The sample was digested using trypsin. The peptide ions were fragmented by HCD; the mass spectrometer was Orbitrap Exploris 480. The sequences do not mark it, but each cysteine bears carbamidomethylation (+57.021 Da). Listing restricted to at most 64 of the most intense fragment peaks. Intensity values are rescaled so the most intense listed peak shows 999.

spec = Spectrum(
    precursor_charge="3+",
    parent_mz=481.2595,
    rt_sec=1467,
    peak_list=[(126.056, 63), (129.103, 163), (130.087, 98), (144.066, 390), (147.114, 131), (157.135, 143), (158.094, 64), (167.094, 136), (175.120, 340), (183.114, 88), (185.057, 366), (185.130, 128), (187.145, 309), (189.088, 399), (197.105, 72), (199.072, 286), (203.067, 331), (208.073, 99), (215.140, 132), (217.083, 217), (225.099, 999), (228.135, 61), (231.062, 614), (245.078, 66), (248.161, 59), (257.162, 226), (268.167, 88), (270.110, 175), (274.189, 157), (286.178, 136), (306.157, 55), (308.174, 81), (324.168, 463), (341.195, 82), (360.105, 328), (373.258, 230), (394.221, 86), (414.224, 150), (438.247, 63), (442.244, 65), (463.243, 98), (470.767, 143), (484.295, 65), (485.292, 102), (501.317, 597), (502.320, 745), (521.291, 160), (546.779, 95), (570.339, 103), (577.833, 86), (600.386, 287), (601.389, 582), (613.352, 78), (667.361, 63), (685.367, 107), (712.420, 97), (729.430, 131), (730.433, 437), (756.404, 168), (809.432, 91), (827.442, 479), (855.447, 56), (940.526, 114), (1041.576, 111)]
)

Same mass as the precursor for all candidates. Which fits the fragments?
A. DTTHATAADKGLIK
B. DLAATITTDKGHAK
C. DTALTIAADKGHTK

C, that is, DTALTIAADKGHTK.

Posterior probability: 99%
Peak annotations:
y1	147.114
y2	248.161
y4	442.244
y5	570.339
y6	685.367
y7	756.404
y8	827.442
y8^2	414.224
y9	940.526
y9^2	470.767
y10	1041.576
y10^2	521.291
y11^2	577.833
y12^2	613.352
b2	217.083
y1-H2O	129.103
y1-NH3	130.087
y6-H2O	667.361
y8-H2O	809.432
b2-H2O	199.072
b3-H2O	270.110
a2	189.088
internal TAL-H2O	268.167
internal TAL	286.178